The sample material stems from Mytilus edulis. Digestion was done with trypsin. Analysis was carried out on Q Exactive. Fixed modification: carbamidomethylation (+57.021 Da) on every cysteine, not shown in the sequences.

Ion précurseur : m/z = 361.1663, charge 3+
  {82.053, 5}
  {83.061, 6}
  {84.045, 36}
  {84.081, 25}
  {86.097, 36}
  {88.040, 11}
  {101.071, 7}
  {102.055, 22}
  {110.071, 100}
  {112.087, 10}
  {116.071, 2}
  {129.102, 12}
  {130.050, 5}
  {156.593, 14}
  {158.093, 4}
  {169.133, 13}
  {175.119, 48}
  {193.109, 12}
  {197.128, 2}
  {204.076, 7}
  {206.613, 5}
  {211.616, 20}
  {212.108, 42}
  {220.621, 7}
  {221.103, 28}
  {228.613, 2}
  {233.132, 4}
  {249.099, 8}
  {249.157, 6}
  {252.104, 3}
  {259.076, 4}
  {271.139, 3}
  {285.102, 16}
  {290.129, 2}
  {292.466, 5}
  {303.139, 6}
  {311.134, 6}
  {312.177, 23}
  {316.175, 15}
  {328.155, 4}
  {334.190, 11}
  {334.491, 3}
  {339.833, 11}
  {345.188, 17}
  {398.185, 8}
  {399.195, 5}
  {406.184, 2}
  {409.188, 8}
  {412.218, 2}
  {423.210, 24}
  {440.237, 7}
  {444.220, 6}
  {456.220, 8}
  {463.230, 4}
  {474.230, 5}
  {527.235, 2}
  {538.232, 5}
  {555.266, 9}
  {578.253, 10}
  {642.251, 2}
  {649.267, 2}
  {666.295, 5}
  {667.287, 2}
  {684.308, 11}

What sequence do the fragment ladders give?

The neutral mass is 1080.477 Da for the 3+ precursor at m/z 361.1663.

The y ladder begins at 19.018 (water plus a proton) and is read from the C-terminus:
y1 175.119: +156.101 = R
y2 312.177: +137.058 = H
y3 440.237: +128.060 = Q
y4 555.266: +115.029 = D
y5 684.308: +129.042 = E
Intact peptide (MH+) less the final y ion: 397.18 = an unread stretch

b series (read from the N-terminus; start 1.007, a proton):
b2 285.102: +284.095 = a gap, perhaps H + M(+15.99)
b3 398.185: +113.083 = L/I
b4 527.235: +129.050 = E
b5 642.251: +115.016 = D
(MH+ - H2O) less the final b ion: 421.22 = an unread stretch

Partial sequence: [gap 284.095]LEDQHR. Leu and Ile weigh the same, so both are written L.

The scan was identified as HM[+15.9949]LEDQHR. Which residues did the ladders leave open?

284.095 Da is HM[+15.9949], whose residues add up to 284.094.
Peptide mass: 1080.477 Da (calculated).

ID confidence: high
Fragment assignments: y1 (175.119); y2 (312.177); y2 2+ (156.593); y3 (440.237); y3 2+ (220.621); y4 (555.266); y5 (684.308); y6 2+ (399.195); b2 (285.102); b3 (398.185); b4 (527.235); b5 (642.251); y1-NH3 (158.093); y3-NH3 (423.210); y3-NH3 2+ (212.108); y4-NH3 (538.232); y5-H2O (666.295); y5-NH3 (667.287); b2-CH4SO (221.103); b3-CH4SO (334.190); b4-CH4SO (463.230); b5-CH4SO (578.253); precursor-CH4SO 3+ (339.833); E-H2O immonium (84.045); L/I immonium (86.097); D immonium (88.040); Q immonium (101.071); E immonium (102.055); H immonium (110.071); R-NH3 immonium (112.087)